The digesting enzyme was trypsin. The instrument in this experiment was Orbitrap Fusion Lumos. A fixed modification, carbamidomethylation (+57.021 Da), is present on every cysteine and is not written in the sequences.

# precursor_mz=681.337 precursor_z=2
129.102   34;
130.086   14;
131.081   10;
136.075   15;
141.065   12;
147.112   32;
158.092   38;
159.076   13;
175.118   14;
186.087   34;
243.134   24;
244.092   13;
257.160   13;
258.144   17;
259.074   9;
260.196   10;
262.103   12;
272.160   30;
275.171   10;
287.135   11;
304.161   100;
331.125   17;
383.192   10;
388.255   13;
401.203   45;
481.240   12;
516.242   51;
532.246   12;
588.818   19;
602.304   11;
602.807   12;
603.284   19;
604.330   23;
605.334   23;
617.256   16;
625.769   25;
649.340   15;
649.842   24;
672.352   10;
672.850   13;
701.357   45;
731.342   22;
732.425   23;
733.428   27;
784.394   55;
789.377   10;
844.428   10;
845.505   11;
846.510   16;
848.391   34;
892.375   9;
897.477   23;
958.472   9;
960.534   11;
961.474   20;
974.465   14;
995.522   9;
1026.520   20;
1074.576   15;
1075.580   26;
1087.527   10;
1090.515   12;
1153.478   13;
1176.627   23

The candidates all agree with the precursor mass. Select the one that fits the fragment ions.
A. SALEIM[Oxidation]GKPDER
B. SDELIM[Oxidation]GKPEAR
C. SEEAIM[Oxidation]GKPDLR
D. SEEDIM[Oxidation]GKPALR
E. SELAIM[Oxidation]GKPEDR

A. Compare the matched b and y ions: 12 for A, 1 for B, 1 for C, 1 for D and 7 for E.

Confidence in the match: 0.99
Identified fragments: 131.081 [a2], 141.065 [b2-18], 158.092 [y1-17], 159.076 [b2], 175.118 [y1], 272.160 [b3], 287.135 [y2-17], 304.161 [y2], 383.192 [b4-18], 401.203 [b4], 481.240 [y8(2+)], 516.242 [y4], 602.304 [y10(2+)], 602.807 [y10(2+) M+1], 649.340 [prec-64(2+)], 649.842 [prec-64(2+) M+1], 701.357 [y6], 784.394 [y7-64], 848.391 [y7], 897.477 [y8-64], 961.474 [y8], 1026.520 [y9-64], 1090.515 [y9]
Another precursor seems to contribute: NATNDIKSEIQK (2+), giving 147.112 [y1], 186.087 [b2], 275.171 [y2], 388.255 [y3], 604.330 [y5], 732.425 [y6], 845.505 [y7], 960.534 [y8], 1074.576 [y9]